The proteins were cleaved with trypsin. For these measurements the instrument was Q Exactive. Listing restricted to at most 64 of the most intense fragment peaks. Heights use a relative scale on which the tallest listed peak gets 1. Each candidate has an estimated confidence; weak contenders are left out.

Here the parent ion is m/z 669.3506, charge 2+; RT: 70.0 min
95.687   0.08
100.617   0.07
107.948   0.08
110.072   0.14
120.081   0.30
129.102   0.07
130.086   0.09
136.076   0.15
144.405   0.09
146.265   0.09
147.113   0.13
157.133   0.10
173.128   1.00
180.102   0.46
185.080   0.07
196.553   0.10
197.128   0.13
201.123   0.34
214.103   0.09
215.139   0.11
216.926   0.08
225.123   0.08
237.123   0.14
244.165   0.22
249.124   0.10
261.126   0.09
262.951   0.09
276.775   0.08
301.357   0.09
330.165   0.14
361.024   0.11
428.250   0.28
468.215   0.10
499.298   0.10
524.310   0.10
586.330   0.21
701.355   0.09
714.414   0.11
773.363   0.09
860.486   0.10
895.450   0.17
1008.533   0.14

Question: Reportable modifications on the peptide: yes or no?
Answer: No modifications to list.

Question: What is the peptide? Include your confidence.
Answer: {"SLELENQTLYK": 0.99}

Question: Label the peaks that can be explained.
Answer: y1-H2O at 129.102, y1-NH3 at 130.086, imm Y at 136.076, y1 at 147.113, a2 at 173.128, b2 at 201.123, b3 at 330.165, y4 at 524.310, y7 at 895.450, y8 at 1008.533

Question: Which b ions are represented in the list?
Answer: b2 and b3.